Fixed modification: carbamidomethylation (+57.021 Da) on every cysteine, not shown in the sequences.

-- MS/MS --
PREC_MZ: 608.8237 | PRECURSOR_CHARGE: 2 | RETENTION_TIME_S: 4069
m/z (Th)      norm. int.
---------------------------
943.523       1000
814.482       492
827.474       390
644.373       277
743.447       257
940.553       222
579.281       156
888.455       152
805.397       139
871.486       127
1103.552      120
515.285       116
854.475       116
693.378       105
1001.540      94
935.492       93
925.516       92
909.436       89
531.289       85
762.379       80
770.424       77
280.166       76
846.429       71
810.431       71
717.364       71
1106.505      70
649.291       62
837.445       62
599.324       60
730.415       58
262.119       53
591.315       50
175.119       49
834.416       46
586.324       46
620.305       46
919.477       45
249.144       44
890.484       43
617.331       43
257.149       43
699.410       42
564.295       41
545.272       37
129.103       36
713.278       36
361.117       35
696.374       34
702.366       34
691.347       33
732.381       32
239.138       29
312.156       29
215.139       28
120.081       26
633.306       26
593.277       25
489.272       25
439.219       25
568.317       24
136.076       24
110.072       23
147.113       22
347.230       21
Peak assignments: y1 +R = 175.12 | y4 +QEV = 531.29 | y5 +I = 644.37 | y6 +V = 743.45 | y7 +A = 814.48 | y8 +E = 943.52 | y9 +C = 1103.55 | y8-H2O = 925.52 | internal-CEA = 361.12
Peptide: LCEAVIQEVR (99%)
Calculated mass: 1215.6282 Da
Explained intensity: 40%
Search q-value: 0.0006
Taxon: Toxoplasma gondii
Measured neutral mass: 1215.633 Da
Order not fixed by the main ion series: Q7-V9

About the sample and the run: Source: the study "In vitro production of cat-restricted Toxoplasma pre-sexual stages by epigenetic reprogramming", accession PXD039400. Species in the dataset: Homo sapiens and Toxoplasma gondii RH. Recorded for this sample: strain: RH AP2XII-1 mAID / AP2XI-2 mAID; material: infected human foreskin fibroblast cells; genotype: AP2XII-1 and AP2XI-2 conditional double knockdown (auxin-inducible degron); treatment: indole-3-acetic acid (AP2 depletion); time: 48 h; medium: DMEM with 10% fetal bovine serum. Protein cleavage by trypsin. Instrument for these spectra: Q Exactive HF.